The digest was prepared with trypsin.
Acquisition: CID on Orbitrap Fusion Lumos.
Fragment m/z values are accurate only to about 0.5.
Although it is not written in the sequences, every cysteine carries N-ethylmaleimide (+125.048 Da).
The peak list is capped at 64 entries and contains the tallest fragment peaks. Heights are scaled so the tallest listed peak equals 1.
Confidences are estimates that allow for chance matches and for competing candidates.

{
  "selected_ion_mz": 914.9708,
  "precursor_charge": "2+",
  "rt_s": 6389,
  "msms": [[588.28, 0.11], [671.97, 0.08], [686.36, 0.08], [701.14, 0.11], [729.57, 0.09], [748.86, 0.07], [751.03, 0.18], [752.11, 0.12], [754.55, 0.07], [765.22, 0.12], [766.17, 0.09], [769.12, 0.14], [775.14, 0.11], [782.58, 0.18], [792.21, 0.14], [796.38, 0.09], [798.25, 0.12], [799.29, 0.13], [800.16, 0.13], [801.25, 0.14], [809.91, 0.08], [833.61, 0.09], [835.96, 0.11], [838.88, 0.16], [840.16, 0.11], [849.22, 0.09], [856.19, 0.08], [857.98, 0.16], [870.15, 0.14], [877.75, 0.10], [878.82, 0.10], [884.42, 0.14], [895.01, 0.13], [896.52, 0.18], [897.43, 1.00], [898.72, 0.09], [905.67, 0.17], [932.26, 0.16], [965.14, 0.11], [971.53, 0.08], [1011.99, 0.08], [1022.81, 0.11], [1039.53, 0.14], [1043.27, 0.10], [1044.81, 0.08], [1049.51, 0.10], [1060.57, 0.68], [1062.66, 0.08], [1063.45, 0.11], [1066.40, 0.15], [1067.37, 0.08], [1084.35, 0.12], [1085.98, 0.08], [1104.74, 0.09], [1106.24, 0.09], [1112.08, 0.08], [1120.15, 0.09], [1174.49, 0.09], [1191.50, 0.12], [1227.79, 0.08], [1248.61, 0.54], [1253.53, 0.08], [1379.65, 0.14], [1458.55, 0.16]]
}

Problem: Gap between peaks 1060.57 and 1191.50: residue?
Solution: Spacing 130.93 -> methionine (M), residue mass 131.04.

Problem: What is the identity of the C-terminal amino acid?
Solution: K = lysine.

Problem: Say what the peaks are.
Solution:
  588.28 y5
  897.43 y8
  1060.57 y9
  1191.50 y10
  1248.61 y11
  1379.65 y12
  754.55 y13^2
  769.12 b7
  932.26 b8

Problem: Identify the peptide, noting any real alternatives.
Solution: YTGQMGMYPVINLTLK - near certain

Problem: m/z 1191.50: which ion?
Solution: It is y10 at m/z 1191.50: the last 10 residues (MYPVINLTLK), charge 1+.

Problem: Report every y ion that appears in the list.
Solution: y5, y8, y9, y10, y11, y12 and y13.

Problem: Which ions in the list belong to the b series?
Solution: b7 and b8.

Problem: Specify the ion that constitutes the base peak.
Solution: The ion y8 accounts for m/z 897.43: the last 8 residues (PVINLTLK), charge 1+.